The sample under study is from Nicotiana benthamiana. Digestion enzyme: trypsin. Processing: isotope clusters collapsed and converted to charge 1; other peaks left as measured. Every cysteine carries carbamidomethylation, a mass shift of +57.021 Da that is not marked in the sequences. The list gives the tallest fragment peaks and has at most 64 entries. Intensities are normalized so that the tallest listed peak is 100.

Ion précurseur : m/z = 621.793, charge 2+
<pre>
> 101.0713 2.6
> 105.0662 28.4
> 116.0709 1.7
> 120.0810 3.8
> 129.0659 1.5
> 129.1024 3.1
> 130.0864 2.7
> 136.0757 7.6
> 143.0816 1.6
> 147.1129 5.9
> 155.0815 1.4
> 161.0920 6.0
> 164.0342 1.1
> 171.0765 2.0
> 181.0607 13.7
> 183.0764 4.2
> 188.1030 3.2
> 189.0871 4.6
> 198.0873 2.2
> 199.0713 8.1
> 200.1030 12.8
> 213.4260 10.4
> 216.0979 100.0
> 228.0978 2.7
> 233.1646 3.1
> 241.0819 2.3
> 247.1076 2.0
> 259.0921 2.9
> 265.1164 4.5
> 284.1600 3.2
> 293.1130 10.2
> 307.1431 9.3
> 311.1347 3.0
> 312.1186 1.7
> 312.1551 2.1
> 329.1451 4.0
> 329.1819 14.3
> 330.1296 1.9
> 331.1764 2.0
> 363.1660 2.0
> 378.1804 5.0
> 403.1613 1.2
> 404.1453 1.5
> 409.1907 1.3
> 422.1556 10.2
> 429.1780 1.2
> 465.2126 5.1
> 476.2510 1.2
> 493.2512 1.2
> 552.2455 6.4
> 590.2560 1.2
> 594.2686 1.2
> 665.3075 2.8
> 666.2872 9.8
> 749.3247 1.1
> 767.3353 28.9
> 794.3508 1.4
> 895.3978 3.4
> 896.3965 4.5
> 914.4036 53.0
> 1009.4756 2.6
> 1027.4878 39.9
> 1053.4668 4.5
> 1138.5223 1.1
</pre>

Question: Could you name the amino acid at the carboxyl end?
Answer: K, that is, lysine.

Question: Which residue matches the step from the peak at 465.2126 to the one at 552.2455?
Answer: The interval measures 87.0329 and matches serine (S), residue mass 87.0320.

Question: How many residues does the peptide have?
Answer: The peptide is 11 residues long.

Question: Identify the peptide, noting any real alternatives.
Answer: SQIFTNSSACK - 99%

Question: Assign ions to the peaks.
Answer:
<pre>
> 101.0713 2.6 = Imm-Q
> 105.0662 28.4 = unknown
> 116.0709 1.7 = unknown
> 120.0810 3.8 = Imm-F
> 129.0659 1.5 = unknown
> 129.1024 3.1 = y1-H2O
> 130.0864 2.7 = y1-NH3
> 136.0757 7.6 = unknown
> 143.0816 1.6 = unknown
> 147.1129 5.9 = y1
> 155.0815 1.4 = unknown
> 161.0920 6.0 = unknown
> 164.0342 1.1 = unknown
> 171.0765 2.0 = unknown
> 181.0607 13.7 = unknown
> 183.0764 4.2 = unknown
> 188.1030 3.2 = a2
> 189.0871 4.6 = unknown
> 198.0873 2.2 = b2-H2O
> 199.0713 8.1 = b2-NH3
> 200.1030 12.8 = unknown
> 213.4260 10.4 = unknown
> 216.0979 100.0 = b2
> 228.0978 2.7 = unknown
> 233.1646 3.1 = unknown
> 241.0819 2.3 = unknown
> 247.1076 2.0 = unknown
> 259.0921 2.9 = unknown
> 265.1164 4.5 = unknown
> 284.1600 3.2 = unknown
> 293.1130 10.2 = unknown
> 307.1431 9.3 = y2
> 311.1347 3.0 = unknown
> 312.1186 1.7 = unknown
> 312.1551 2.1 = b3-NH3
> 329.1451 4.0 = unknown
> 329.1819 14.3 = b3
> 330.1296 1.9 = unknown
> 331.1764 2.0 = unknown
> 363.1660 2.0 = FTN internal
> 378.1804 5.0 = y3
> 403.1613 1.2 = unknown
> 404.1453 1.5 = unknown
> 409.1907 1.3 = unknown
> 422.1556 10.2 = unknown
> 429.1780 1.2 = unknown
> 465.2126 5.1 = y4
> 476.2510 1.2 = b4
> 493.2512 1.2 = unknown
> 552.2455 6.4 = y5
> 590.2560 1.2 = unknown
> 594.2686 1.2 = unknown
> 665.3075 2.8 = unknown
> 666.2872 9.8 = y6
> 749.3247 1.1 = y7-H2O
> 767.3353 28.9 = y7
> 794.3508 1.4 = unknown
> 895.3978 3.4 = unknown
> 896.3965 4.5 = y8-H2O
> 914.4036 53.0 = y8
> 1009.4756 2.6 = y9-H2O
> 1027.4878 39.9 = y9
> 1053.4668 4.5 = unknown
> 1138.5223 1.1 = y10-NH3
</pre>